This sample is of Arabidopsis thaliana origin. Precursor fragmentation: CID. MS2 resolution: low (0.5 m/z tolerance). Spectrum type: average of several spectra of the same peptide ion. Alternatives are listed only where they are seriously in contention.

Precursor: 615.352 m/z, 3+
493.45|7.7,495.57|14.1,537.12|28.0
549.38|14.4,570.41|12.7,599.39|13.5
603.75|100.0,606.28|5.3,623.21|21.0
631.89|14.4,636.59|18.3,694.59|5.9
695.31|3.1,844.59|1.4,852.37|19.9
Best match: [+28.0313]-IRIK[+28.0313]S[+79.9663]PSATTAAAPPAK[+28.0313] (prob. 65%) / [+28.0313]-IRIK[+28.0313]SPS[+79.9663]ATTAAAPPAK[+28.0313] (prob. 10%) / [+28.0313]-IRIK[+28.0313]SPSAT[+79.9663]TAAAPPAK[+28.0313] (prob. 5%) / [+28.0313]-IRIK[+28.0313]SPSATT[+79.9663]AAAPPAK[+28.0313] (prob. 5%)
Positional isomers that this scan does not fully resolve.
Protein match: Probable transcription factor At1g61730 (At1g61730, Q9SYA9); Taxon: Arabidopsis thaliana
Ion assignments (best match):
- 852.37: y16(2+)
- 495.57: b8(2+)
- 631.89: b11(2+)
- 493.45: y5-H2O
- 549.38: b4-H2O
- 636.59: b5-H3PO4